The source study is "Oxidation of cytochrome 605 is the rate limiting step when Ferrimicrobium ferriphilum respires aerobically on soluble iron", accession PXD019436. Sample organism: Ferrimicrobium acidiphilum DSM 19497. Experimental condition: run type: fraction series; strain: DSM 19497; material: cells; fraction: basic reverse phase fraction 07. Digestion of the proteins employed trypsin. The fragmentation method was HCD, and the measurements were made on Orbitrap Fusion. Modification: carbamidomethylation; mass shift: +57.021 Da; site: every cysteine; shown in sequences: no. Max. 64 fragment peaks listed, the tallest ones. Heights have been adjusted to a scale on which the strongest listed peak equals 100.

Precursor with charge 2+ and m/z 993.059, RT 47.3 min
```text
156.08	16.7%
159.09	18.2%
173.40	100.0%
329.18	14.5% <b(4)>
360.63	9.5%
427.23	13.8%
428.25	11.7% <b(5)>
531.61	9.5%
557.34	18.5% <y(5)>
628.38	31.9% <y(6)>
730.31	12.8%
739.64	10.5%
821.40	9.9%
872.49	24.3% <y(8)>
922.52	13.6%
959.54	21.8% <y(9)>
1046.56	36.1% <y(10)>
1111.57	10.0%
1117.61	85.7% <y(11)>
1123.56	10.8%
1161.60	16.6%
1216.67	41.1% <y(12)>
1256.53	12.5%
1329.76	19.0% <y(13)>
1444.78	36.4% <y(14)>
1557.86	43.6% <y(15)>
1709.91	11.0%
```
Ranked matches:
1) VTAGVIDLVASSMIAPTLAR (confidence 99%)
Mods: none
Monoisotopic mass: 1984.1027 Da
Explained intensity: 58%
Bond coverage: 11 of 19
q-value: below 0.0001
Protein's organism: Ferrimicrobium acidiphilum
Measured neutral mass: 1984.103 Da
Specificity: one end was not made by the enzyme